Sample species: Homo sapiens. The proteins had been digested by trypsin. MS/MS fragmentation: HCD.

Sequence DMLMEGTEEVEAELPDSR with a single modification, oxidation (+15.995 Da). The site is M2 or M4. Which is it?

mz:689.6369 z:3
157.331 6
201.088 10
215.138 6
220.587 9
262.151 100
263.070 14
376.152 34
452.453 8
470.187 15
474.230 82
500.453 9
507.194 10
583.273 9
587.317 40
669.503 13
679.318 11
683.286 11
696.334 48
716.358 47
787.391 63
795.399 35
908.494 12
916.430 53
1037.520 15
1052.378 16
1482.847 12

The modified residue is M2: DM(ox)LMEGTEEVEAELPDSR. Modification at M2 explains b2 at 263.070 and b3 at 376.152; modification at M4 does not.

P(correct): 99%
Annotated peaks: int(EA) at 201.088, y2 at 262.151, b2 at 263.070, b3 at 376.152, y4 at 474.230, b4 at 507.194, y5 at 587.317, y12-NH3++ at 679.318, y6 at 716.358, y7 at 787.391, y8 at 916.430, b9 at 1052.378